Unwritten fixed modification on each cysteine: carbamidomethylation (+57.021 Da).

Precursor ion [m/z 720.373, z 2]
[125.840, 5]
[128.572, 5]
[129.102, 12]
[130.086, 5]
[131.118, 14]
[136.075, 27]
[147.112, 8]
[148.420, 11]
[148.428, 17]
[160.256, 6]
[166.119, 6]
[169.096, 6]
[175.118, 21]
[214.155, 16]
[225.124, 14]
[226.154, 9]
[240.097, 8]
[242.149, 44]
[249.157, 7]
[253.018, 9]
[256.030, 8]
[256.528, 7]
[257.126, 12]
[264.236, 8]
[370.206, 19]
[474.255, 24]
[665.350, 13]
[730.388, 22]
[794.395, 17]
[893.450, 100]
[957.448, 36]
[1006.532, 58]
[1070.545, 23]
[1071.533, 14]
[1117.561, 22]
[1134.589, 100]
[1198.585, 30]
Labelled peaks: {"y1": 175.12, "y5": 665.35, "y6": 794.40, "y7": 957.45, "y8": 1070.55, "y9": 1198.59, "b2": 242.15, "b3": 370.21, "y6-CH4SO": 730.39, "y7-CH4SO": 893.45, "y8-CH4SO": 1006.53, "y9-CH4SO": 1134.59, "b2-NH3": 225.12, "a2": 214.16, "imm(Y)": 136.08}
Candidate peptides: {"IQQIYEMM[Oxidation]IVR": 0.55, "IQQIYEM[Oxidation]MIVR": 0.45}
Localization is not certain.
Observed mass: 1438.731 Da

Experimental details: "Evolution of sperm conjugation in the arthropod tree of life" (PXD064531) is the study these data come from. Experimental condition: organism: Lepyronia quadrangularis; material: spermatostyles (pooled from several males); extract: SDS-PAGE gel slice, in-gel tryptic digest; fraction: gel slice 1. For digestion, trypsin was used. Instrument = Orbitrap Fusion Lumos.